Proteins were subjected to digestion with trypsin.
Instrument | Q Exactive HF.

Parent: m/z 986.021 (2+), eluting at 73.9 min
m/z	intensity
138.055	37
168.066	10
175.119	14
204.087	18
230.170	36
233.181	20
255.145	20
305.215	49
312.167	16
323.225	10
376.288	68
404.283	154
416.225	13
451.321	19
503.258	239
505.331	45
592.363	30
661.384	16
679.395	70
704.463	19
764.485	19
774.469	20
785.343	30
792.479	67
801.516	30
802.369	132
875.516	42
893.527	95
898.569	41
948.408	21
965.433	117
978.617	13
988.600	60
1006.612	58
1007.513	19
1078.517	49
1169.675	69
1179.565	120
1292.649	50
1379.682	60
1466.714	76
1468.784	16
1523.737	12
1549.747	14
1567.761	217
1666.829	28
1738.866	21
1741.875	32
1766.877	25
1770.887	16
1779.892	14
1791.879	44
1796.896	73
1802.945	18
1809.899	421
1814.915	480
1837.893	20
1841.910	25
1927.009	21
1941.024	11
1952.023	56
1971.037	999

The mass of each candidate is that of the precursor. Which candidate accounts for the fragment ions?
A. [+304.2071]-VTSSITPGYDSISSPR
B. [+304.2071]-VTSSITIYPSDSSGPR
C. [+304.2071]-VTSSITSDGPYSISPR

Selected: B, [+304.2071]-VTSSITIYPSDSSGPR.

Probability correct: 99%
Assigned peaks: 175.119 -> y(1), 255.145 -> y(2)-NH3, 305.215 -> tag ion, 312.167 -> y(3)-NH3, 376.288 -> a(1), 404.283 -> b(1), 416.225 -> y(4), 503.258 -> y(5), 505.331 -> b(2), 592.363 -> b(3), 661.384 -> b(4)-H2O, 679.395 -> b(4), 764.485 -> a(5), 774.469 -> b(5)-H2O, 785.343 -> y(8)-NH3, 792.479 -> b(5), 802.369 -> y(8), 875.516 -> b(6)-H2O, 893.527 -> b(6), 948.408 -> y(9)-NH3, 965.433 -> y(9), 978.617 -> a(7), 988.600 -> b(7)-H2O, 1006.612 -> b(7), 1078.517 -> y(10), 1169.675 -> b(8), 1179.565 -> y(11), 1292.649 -> y(12), 1379.682 -> y(13), 1466.714 -> y(14), 1468.784 -> b(11), 1549.747 -> y(15)-H2O, 1567.761 -> y(15), 1971.037 -> parent